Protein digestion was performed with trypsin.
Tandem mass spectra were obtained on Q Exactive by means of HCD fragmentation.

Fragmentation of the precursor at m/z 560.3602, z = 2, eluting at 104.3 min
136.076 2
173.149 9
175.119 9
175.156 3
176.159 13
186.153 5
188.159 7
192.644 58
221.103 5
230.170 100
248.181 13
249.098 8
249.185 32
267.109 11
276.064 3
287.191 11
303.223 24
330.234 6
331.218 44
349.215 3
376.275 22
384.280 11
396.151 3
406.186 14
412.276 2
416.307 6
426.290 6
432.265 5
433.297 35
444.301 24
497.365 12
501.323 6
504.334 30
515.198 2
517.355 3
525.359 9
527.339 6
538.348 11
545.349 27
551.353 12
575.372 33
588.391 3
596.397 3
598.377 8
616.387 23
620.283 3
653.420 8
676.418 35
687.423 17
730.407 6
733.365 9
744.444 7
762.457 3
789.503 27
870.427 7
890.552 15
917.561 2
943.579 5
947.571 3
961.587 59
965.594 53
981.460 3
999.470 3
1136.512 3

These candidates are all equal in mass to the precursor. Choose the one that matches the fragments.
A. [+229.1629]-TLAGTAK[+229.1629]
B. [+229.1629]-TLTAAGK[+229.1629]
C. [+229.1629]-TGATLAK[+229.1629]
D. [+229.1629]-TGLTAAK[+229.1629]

(B)
Counting the matched b and y ions gives 6 for A, 12 for B, 4 for C and 5 for D.

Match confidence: 0.99
Fragment matches: 230.170: cleaved tag; 331.218: b1; 676.418: y5; 433.297: y2; 575.372: y4; 504.334: y3; 789.503: y6; 545.349: b3; 444.301: b2; 303.223: a1; 616.387: b4; 376.275: y1; 687.423: b5; 551.353: parent-H2O++; 598.377: b4-H2O; 744.444: b6; 426.290: b2-H2O; 527.339: b3-H2O; 416.307: a2; 588.391: a4; 517.355: a3